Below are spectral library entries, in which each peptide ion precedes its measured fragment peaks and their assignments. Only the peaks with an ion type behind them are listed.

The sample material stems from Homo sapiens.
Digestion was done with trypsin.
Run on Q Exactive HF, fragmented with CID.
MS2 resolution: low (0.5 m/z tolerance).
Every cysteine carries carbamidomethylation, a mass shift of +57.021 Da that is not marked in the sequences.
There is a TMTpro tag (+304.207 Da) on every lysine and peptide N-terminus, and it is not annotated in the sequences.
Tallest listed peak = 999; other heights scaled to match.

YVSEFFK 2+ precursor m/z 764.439
-----
434.23=410 y1-NH3
451.33=999 y1
468.31=649 b1
567.42=619 b2
598.42=490 y2
728.41=551 y3-NH3
745.51=582 y3
755.56=614 precursor-H2O²⁺
783.38=469 b4
930.45=422 b5
961.52=900 y5
1060.62=679 y6
1077.54=571 b6
-----
Reliability: 99%

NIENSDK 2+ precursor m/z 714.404
-----
419.30=305 b1
451.33=956 y1
504.30=119 a2
532.38=222 b2
566.36=144 y2
653.34=263 y3
661.49=522 b3
705.25=162 precursor-H2O²⁺
767.43=347 y4
775.38=172 b4
862.45=114 b5
896.45=330 y5
977.46=999 b6
978.47=205 b6 M+1
1009.49=239 y6
-----
Reliability: 99%

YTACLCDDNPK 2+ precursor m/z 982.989
-----
440.29=66 a1
451.29=297 y1
468.30=190 b1
548.40=673 y2
549.35=73 y2 M+1
569.34=115 b2
640.39=152 b3
644.38=114 y3-H2O
662.48=552 y3
777.43=338 y4
778.44=64 y4 M+1
800.41=179 b4
892.44=113 y5
913.49=199 b5
974.25=216 precursor-H2O²⁺
1052.52=185 y6
1073.54=102 b6
1165.61=111 y7
1188.56=486 b7
1189.54=121 b7 M+1
1303.57=999 b8
1304.59=311 b8 M+1
1325.60=137 y8
1396.69=128 y9
1417.59=593 b9
1418.58=225 b9 M+1
1497.67=214 y10
1498.65=64 y10 M+1
-----
Reliability: 99%

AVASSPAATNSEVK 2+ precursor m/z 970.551
-----
376.25=478 b1
451.31=578 y1
475.26=477 b2
546.37=447 b3
550.36=312 y2
633.43=334 b4
679.47=173 y3
702.36=261 b5-H2O
720.40=566 b5
766.43=237 y4
880.48=237 y5
888.48=335 b7
942.51=237 b8-NH3
959.53=180 b8
961.75=554 precursor-H2O²⁺
1052.54=257 y7
1060.59=197 b9
1220.64=999 y9
1221.60=298 y9 M+1
1307.68=357 y10
1390.68=301 b12
1394.71=374 y11
1465.77=385 y12
1489.78=437 b13
1564.78=175 y13
1565.74=178 y13 M+1
-----
Reliability: 99%

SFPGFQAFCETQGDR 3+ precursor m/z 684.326
-----
347.24=303 y3
420.83=187 b5²⁺
475.23=203 y4
506.73=136 y8²⁺
520.32=999 b7²⁺
539.32=381 b2
576.31=237 y5
593.73=356 b8²⁺
675.45=101 b4-H2O
693.45=193 b4
705.31=226 y6
738.50=87 b10²⁺
788.99=278 b11²⁺
840.45=158 b5
853.02=114 b12²⁺
865.32=465 y7
866.31=93 y7 M+1
881.57=246 b13²⁺
968.47=145 b6
1012.38=329 y8
1013.39=94 y8 M+1
1039.56=205 b7
1083.45=154 y9
1186.60=137 b8
-----
Reliability: 99%

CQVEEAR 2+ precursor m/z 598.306
-----
246.14=463 y2
375.18=201 y3
565.34=261 a2
576.40=232 b2-NH3
589.28=922 precursor-H2O²⁺
692.41=269 b3
821.33=560 b4
950.42=999 b5
951.33=180 b5 M+1
1021.44=172 b6
-----
Reliability: 90%